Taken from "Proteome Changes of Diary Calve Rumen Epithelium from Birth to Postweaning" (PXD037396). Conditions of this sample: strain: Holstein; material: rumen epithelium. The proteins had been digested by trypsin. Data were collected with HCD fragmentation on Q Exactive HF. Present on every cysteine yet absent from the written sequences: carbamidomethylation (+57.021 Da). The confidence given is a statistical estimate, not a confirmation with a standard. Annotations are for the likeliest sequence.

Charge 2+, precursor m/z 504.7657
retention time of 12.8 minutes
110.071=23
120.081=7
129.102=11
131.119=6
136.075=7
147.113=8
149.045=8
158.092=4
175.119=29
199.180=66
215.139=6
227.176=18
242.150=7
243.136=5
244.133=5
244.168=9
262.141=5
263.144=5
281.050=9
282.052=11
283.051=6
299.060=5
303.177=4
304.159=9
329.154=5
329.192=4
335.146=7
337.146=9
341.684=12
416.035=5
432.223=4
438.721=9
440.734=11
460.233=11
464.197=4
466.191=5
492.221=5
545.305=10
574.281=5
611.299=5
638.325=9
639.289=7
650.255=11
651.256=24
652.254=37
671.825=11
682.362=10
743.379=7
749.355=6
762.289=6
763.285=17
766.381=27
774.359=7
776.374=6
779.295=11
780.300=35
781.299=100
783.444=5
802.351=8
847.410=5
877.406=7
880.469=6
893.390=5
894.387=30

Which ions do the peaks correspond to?
175.119 y1 +R
303.177 y2 +Q
432.223 y3 +E
545.305 y4 +L
682.362 y5 +H
341.684 y5^2
880.469 y7 +PT
440.734 y7^2
158.092 y1-NH3
766.381 y6-NH3
110.071 Imm-H

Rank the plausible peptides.
GAPTHLEQR
Reliability: very high
Close rivals: -